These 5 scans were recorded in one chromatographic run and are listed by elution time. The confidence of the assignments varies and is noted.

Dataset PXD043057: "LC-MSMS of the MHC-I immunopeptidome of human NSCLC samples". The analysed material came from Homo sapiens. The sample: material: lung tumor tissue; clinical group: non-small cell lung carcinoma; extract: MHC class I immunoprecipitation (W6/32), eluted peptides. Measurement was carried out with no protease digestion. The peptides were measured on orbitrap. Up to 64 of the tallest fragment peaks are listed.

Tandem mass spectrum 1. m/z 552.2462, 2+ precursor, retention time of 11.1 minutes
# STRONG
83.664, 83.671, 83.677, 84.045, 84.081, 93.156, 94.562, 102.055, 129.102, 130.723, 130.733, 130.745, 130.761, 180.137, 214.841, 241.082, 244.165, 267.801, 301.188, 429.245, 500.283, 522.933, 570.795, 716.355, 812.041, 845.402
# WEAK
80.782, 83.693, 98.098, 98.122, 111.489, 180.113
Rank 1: EEESEAQGPK, probability 0.99
Source protein: Tubulin beta-3 chain (TUBB3, Q13509)
Taxon: Homo sapiens
Measured neutral mass: 1102.478 Da
Labelled peaks: y5 = 500.283 | y7 = 716.355 | y3 = 301.188 | y8 = 845.402 | a1 = 102.055 | b2-H2O = 241.082 | y1-H2O = 129.102 | imm. E-H2O = 84.045 | y2 = 244.165 | imm. K-NH3 = 84.081 | y4 = 429.245

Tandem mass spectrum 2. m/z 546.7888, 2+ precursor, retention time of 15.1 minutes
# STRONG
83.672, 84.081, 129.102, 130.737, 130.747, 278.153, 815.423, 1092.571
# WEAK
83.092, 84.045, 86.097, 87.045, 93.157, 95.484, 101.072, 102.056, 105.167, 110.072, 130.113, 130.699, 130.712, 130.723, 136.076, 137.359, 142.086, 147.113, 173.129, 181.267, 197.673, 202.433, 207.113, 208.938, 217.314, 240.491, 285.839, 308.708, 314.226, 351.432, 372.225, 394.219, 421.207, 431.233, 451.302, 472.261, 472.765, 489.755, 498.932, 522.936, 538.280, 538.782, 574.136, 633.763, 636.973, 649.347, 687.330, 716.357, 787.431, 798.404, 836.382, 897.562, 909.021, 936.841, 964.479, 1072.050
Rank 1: KKDETNVKM, probability 0.99
Source protein: Heterogeneous nuclear ribonucleoproteins C1/C2 (HNRNPC, P07910)
Taxon: Homo sapiens
Measured neutral mass: 1091.563 Da
Labelled peaks: parent = 1092.571 | b7 = 815.423 | imm. K-NH3 = 84.081 | y2 = 278.153 | y8 = 964.479 | a7 = 787.431 | y7 = 836.382 | b7-NH3 = 798.404 | b6 = 716.357 | imm. E-H2O = 84.045 | b8^2+ = 472.261 | parent-NH3^2+ = 538.280 | imm. E = 102.056 | b3 = 372.225

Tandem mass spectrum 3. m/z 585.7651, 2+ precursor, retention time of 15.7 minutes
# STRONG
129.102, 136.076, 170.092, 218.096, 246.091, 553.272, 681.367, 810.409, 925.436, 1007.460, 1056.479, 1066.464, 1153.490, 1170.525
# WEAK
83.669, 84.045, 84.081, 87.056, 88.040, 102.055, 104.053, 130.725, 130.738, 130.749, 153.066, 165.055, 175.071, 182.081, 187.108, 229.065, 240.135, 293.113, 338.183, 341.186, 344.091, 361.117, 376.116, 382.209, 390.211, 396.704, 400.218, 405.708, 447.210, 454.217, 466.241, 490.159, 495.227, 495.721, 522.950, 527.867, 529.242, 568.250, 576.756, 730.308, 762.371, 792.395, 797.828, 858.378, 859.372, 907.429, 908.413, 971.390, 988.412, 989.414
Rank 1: NMDEKSQRY, probability 0.99
Measured neutral mass: 1169.516 Da
Labelled peaks: y7 = 925.436 | parent = 1170.525 | y4 = 553.272 | y6 = 810.409 | y5 = 681.367 | y8 = 1056.479 | a2 = 218.096 | imm. Y = 136.076 | b2 = 246.091 | y6^2+ = 405.708 | y1 = 182.081 | imm. M = 104.053 | b3 = 361.117 | y3 = 466.241 | imm. E = 102.055 | a1 = 87.056 | y6-H2O^2+ = 396.704 | imm. K-NH3 = 84.081 | imm. E-H2O = 84.045 | y7-NH3 = 908.413 | b2-NH3 = 229.065 | imm. D = 88.040 | y7-H2O = 907.429 | y2 = 338.183 | parent-H2O^2+ = 576.756 | b4 = 490.159 | b3-NH3 = 344.091 | b8^2+ = 495.227 | y6-H2O = 792.395 | y5^2+ = 341.186 | y7-H2O^2+ = 454.217 | MDE internal = 376.116

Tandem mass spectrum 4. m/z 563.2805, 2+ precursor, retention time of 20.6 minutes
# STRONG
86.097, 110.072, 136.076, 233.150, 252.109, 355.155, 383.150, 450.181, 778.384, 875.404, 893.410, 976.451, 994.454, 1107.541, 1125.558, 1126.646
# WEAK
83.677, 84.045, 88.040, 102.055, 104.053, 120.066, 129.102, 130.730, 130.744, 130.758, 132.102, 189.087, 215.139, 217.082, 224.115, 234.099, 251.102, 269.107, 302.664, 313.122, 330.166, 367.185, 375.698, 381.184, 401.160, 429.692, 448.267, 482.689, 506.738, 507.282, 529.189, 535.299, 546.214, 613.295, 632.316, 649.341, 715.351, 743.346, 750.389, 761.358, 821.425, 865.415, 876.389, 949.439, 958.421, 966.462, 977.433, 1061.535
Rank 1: RKYSNEDTL, probability 0.99
Source protein: Elongation factor 1-gamma (EEF1G, P26641)
Taxon: Homo sapiens
Measured neutral mass: 1124.546 Da
Labelled peaks: b7 = 893.410 | b6 = 778.384 | parent = 1125.558 | b8 = 994.454 | b8-H2O = 976.451 | y2 = 233.150 | imm. L/I = 86.097 | b7-H2O = 875.404 | imm. Y = 136.076 | y1 = 132.102 | b7-NH3 = 876.389 | DT internal = 217.082 | b5 = 649.341 | imm. E = 102.055 | a6 = 750.389 | a8 = 966.462 | YS internal = 251.102 | y3-H2O = 330.166 | DT-CO internal = 189.087 | y2-H2O = 215.139 | imm. E-H2O = 84.045 | b6-NH3 = 761.358 | b5-NH3 = 632.316 | b6-NH3^2+ = 381.184 | b8-NH3 = 977.433 | b4 = 535.299 | b3 = 448.267 | imm. D = 88.040 | a7 = 865.415

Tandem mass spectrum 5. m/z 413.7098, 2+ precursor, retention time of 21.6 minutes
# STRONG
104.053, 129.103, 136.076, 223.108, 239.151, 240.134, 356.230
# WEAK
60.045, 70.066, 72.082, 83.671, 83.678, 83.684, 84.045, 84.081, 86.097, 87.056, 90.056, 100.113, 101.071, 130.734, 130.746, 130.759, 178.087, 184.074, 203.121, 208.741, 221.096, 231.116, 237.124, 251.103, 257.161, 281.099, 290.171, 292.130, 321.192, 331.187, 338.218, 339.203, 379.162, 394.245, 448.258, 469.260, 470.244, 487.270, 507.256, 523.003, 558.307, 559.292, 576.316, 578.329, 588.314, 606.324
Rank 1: SYQKVMA, probability 0.75; other, probability 0.25
Measured neutral mass: 825.405 Da
Labelled peaks: a2 = 223.108 | imm. Y = 136.076 | QKV internal = 356.230 | imm. M = 104.053 | y1 = 90.056 | imm. Q = 101.071 | y4 = 448.258 | a1 = 60.045 | QK internal = 257.161 | y2 = 221.096 | b5 = 606.324 | imm. V = 72.082 | b2 = 251.103 | y5 = 576.316 | y5-NH3 = 559.292 | imm. K-NH3 = 84.081 | a5 = 578.329 | imm. Q-NH3 = 84.045 | b3 = 379.162 | YQ internal = 292.130 | VM internal = 231.116 | QKVM internal = 487.270 | VM-CO internal = 203.121 | b5-H2O = 588.314 | b4 = 507.256